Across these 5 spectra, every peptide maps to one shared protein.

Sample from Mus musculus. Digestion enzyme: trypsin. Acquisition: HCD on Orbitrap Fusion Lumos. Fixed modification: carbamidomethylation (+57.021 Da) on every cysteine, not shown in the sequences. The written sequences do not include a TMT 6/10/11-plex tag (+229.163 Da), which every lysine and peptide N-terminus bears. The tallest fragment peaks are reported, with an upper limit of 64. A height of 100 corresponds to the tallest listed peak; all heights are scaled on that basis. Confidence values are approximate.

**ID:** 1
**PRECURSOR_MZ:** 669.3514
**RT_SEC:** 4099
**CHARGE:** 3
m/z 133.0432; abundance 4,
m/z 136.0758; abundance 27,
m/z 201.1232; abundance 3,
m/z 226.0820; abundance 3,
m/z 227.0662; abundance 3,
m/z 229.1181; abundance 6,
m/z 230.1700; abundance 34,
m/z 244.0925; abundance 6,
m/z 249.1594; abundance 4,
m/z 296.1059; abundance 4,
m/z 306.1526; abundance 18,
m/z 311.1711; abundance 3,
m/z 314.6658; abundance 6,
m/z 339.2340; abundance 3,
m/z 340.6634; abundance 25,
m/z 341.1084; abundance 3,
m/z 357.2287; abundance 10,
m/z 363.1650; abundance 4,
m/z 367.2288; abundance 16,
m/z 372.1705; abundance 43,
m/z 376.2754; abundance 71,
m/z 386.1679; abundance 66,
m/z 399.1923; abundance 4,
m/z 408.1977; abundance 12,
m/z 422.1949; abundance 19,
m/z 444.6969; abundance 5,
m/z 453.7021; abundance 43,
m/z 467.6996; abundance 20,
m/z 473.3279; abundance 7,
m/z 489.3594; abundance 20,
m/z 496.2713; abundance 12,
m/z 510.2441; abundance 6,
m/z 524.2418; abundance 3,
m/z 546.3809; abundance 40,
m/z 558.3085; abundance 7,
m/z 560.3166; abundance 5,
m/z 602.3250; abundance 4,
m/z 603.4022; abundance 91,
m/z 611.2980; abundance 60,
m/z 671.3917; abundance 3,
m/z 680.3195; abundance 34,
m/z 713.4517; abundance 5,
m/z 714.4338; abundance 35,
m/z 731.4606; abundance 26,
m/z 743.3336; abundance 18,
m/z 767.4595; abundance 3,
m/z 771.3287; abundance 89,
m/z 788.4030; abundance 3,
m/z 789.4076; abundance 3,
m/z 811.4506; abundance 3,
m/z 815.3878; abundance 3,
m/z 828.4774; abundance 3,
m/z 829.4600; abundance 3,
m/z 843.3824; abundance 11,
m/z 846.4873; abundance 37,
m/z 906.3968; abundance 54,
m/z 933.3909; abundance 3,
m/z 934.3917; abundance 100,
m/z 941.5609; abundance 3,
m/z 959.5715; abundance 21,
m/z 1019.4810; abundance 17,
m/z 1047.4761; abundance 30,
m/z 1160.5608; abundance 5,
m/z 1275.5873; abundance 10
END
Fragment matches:
- 376.2754: y1
- 489.3594: y2
- 546.3809: y3
- 603.4022: y4
- 731.4606: y5
- 846.4873: y6
- 959.5715: y7
- 367.2288: b1
- 496.2713: b2
- 611.2980: b3
- 306.1526: b3(2+)
- 771.3287: b4
- 386.1679: b4(2+)
- 934.3917: b5
- 467.6996: b5(2+)
- 1047.4761: b6
- 524.2418: b6(2+)
- 1160.5608: b7
- 1275.5873: b8
- 714.4338: y5-NH3
- 828.4774: y6-H2O
- 829.4600: y6-NH3
- 941.5609: y7-H2O
- 339.2340: a1
- 743.3336: a4
- 906.3968: a5
- 1019.4810: a6
- 201.1232: internal LD-CO
- 229.1181: internal LD
- 244.0925: internal DQ
- 133.0432: imm(C(cam))
- 136.0758: imm(Y)
- 230.1700: cleaved tag
Candidate: HEDCYILDQGGLK
Probability: 0.99
Lower-ranked matches: none close

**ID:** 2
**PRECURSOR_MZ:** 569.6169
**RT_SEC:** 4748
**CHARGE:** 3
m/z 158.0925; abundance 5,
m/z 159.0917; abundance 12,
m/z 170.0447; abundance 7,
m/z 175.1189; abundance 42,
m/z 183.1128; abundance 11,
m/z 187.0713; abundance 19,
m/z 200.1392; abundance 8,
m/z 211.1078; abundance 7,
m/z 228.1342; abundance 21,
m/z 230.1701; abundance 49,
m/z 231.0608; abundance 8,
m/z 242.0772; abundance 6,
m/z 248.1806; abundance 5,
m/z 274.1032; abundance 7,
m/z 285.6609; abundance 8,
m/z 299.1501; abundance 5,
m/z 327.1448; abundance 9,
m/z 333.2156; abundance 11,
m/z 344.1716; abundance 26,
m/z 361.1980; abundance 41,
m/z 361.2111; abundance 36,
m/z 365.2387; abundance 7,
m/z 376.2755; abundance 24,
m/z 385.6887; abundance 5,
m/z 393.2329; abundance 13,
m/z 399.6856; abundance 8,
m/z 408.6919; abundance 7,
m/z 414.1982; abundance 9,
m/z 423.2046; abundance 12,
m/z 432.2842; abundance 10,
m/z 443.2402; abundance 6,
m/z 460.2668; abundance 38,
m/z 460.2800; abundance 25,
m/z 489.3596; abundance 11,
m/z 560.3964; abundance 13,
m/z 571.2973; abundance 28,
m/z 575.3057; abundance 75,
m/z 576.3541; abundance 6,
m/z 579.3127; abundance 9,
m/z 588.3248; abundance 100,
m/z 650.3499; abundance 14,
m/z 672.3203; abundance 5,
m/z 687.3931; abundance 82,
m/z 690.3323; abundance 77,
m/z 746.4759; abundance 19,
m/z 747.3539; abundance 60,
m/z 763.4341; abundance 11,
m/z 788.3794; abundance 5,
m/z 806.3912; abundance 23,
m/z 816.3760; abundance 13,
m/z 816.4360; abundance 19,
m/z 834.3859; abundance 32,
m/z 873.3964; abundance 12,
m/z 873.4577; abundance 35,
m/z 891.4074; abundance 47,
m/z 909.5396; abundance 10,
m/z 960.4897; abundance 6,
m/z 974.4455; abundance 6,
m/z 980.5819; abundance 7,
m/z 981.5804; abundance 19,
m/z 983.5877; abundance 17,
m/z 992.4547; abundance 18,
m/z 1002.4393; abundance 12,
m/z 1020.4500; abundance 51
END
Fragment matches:
- 175.1189: y1
- 361.1980: y2
- 460.2668: y3
- 588.3248: y4
- 687.3931: y5
- 816.4360: y6
- 873.4577: y7
- 960.4897: y8
- 361.2111: b1
- 460.2800: b2
- 575.3057: b3
- 690.3323: b4
- 747.3539: b5
- 834.3859: b6
- 891.4074: b7
- 1020.4500: b8
- 158.0925: y1-NH3
- 344.1716: y2-NH3
- 443.2402: y3-NH3
- 571.2973: y4-NH3
- 672.3203: b4-H2O
- 816.3760: b6-H2O
- 873.3964: b7-H2O
- 1002.4393: b8-H2O
- 333.2156: a1
- 432.2842: a2
- 806.3912: a6
- 992.4547: a8
- 187.0713: internal GE
- 200.1392: internal VQ-CO
- 228.1342: internal VQ
- 231.0608: internal DD
- 274.1032: internal SGE
- 414.1982: internal GEVQ
- 159.0917: imm(W)
- 230.1701: cleaved tag
Candidate: MVDDGSGEVQVWR
Probability: 0.99
Lower-ranked matches: none close

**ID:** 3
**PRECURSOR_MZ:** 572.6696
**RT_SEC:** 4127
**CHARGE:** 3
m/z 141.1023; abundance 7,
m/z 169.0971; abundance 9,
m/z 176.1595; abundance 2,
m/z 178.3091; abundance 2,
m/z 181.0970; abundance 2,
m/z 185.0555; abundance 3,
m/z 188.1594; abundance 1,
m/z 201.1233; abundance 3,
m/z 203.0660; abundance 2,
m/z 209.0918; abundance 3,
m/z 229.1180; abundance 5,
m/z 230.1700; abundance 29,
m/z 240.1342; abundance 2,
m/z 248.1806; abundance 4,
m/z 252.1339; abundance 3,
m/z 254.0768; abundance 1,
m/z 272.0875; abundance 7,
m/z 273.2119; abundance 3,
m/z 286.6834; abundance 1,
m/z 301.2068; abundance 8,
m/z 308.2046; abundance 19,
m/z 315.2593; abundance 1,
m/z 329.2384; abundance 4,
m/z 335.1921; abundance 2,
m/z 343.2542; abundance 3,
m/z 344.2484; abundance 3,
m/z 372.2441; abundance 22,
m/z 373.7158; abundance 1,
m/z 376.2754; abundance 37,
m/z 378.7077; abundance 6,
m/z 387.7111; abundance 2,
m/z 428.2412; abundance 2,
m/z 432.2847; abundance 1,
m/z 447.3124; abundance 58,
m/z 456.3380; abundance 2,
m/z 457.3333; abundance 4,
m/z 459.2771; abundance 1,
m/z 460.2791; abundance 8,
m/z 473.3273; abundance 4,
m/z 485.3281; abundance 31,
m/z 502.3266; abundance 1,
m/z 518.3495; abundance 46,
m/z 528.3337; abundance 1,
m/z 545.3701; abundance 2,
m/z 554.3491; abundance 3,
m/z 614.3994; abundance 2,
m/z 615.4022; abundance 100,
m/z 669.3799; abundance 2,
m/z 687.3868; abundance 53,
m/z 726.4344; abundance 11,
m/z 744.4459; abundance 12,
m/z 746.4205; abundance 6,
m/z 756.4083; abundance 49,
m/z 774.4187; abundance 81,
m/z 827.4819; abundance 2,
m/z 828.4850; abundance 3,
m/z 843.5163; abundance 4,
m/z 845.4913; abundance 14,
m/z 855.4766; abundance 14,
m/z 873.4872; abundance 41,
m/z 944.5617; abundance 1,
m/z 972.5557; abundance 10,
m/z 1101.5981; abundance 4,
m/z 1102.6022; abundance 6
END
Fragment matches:
- 376.2754: y1
- 447.3124: y2
- 518.3495: y3
- 615.4022: y4
- 308.2046: y4(2+)
- 744.4459: y5
- 843.5163: y6
- 301.2068: b1
- 372.2441: b2
- 485.3281: b3
- 687.3868: b5
- 774.4187: b6
- 873.4872: b7
- 972.5557: b8
- 1101.5981: b9
- 726.4344: y5-H2O
- 554.3491: b4-H2O
- 669.3799: b5-H2O
- 756.4083: b6-H2O
- 855.4766: b7-H2O
- 273.2119: a1
- 344.2484: a2
- 457.3333: a3
- 746.4205: a6
- 845.4913: a7
- 944.5617: a8
- 141.1023: internal PA-CO
- 169.0971: internal PA
- 185.0555: internal SD-H2O
- 201.1233: internal IS
- 203.0660: internal SD
- 229.1180: internal VE
- 240.1342: internal PAA
- 230.1700: cleaved tag
- 1102.6022: b9 iso1
Candidate: AAISDSVVEPAAK
Probability: 0.99
Lower-ranked matches: none close

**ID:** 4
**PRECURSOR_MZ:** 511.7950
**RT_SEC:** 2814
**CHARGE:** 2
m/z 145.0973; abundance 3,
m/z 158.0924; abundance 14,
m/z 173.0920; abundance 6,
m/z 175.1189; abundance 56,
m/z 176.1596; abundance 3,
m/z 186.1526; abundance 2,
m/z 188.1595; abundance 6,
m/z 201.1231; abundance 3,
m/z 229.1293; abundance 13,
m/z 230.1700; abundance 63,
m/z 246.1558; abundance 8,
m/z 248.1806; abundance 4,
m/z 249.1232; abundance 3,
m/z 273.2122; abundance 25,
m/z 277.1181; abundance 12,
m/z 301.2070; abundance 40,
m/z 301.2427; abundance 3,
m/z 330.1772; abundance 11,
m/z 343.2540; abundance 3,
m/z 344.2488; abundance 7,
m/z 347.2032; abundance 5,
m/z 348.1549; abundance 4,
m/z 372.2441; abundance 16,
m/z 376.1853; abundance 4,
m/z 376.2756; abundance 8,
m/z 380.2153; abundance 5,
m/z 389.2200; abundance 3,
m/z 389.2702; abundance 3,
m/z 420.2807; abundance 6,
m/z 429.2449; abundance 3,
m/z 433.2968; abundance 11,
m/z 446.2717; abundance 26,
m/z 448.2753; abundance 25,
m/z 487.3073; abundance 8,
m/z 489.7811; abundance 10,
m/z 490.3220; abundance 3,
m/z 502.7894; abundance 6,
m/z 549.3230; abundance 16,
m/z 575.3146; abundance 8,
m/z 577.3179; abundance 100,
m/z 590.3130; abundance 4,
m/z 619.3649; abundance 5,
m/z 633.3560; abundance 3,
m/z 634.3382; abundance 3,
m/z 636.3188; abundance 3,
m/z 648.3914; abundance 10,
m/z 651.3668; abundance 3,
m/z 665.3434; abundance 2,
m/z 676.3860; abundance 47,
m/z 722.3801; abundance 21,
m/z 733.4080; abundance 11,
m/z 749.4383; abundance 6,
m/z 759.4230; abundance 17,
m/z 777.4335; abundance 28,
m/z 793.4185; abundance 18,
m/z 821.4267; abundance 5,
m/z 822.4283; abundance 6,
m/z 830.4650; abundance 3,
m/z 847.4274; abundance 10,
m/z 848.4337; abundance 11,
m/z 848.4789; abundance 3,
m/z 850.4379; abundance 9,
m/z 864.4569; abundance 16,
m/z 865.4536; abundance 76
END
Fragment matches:
- 175.1189: y1
- 246.1558: y2
- 347.2032: y3
- 446.2717: y4
- 575.3146: y5
- 722.3801: y6
- 301.2070: b1
- 448.2753: b2
- 577.3179: b3
- 676.3860: b4
- 777.4335: b5
- 848.4789: b6
- 158.0924: y1-NH3
- 229.1293: y2-NH3
- 330.1772: y3-NH3
- 429.2449: y4-NH3
- 759.4230: b5-H2O
- 830.4650: b6-H2O
- 273.2122: a1
- 420.2807: a2
- 549.3230: a3
- 648.3914: a4
- 749.4383: a5
- 502.7894: precursor-H2O(2+)
- 145.0973: internal TA-CO
- 173.0920: internal TA
- 201.1231: internal VT
- 249.1232: internal FE-CO
- 277.1181: internal FE
- 376.1853: internal FEV
- 230.1700: cleaved tag
Candidate: AFEVTAR
Probability: 0.99
Lower-ranked matches: none close

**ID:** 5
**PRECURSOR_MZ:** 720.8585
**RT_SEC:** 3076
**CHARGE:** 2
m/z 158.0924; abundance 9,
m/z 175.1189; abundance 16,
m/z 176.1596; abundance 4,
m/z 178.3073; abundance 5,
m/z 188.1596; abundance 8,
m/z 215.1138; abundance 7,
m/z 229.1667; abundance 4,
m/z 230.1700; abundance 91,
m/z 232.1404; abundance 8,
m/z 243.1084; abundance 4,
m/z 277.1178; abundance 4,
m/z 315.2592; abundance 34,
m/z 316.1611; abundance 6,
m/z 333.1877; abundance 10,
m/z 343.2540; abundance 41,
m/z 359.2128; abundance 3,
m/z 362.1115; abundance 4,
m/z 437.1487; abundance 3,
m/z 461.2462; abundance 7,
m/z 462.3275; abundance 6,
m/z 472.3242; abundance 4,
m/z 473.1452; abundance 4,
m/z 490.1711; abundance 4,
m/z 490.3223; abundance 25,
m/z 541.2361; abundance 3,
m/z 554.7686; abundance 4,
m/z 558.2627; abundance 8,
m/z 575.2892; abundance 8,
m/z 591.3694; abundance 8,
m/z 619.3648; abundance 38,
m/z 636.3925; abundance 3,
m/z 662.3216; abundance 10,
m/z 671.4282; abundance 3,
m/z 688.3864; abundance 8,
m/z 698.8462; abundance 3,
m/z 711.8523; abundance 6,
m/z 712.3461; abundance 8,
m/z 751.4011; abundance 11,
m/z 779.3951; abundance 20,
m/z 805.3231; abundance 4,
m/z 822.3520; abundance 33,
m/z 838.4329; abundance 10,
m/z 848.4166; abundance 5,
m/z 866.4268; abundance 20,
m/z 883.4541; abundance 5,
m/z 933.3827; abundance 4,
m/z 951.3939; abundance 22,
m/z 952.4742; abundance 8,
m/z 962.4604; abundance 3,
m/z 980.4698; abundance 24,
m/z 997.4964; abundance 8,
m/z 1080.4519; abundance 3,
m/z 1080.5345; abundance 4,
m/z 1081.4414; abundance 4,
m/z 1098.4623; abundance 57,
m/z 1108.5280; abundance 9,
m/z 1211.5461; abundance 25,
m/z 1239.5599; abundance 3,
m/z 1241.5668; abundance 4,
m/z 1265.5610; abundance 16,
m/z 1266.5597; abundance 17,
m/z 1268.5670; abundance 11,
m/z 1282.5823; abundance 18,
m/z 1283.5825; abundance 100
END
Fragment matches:
- 175.1189: y1
- 232.1404: y2
- 333.1877: y3
- 461.2462: y4
- 575.2892: y5
- 662.3216: y6
- 822.3520: y7
- 951.3939: y8
- 1098.4623: y9
- 343.2540: b1
- 490.3223: b2
- 619.3648: b3
- 779.3951: b4
- 866.4268: b5
- 980.4698: b6
- 1108.5280: b7
- 158.0924: y1-NH3
- 215.1138: y2-NH3
- 316.1611: y3-NH3
- 558.2627: y5-NH3
- 805.3231: y7-NH3
- 933.3827: y8-H2O
- 1080.4519: y9-H2O
- 1081.4414: y9-NH3
- 848.4166: b5-H2O
- 962.4604: b6-H2O
- 315.2592: a1
- 462.3275: a2
- 591.3694: a3
- 751.4011: a4
- 838.4329: a5
- 952.4742: a6
- 1080.5345: a7
- 711.8523: precursor-H2O(2+)
- 712.3461: precursor-NH3(2+)
- 243.1084: internal NQ
- 277.1178: internal FE
- 362.1115: internal CSN
- 437.1487: internal FEC
- 490.1711: internal CSNQ
- 230.1700: cleaved tag
Candidate: LFECSNQTGR
Probability: 0.99
Lower-ranked matches: none close

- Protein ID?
  Villin-1 (Vil1, Q62468).

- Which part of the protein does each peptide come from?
  AAISDSVVEPAAK (238-250), HEDCYILDQGGLK (282-294), MVDDGSGEVQVWR (392-404), AFEVTAR (530-536), LFECSNQTGR (621-630).

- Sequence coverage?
  Together they cover 56 out of 827 residues (7%).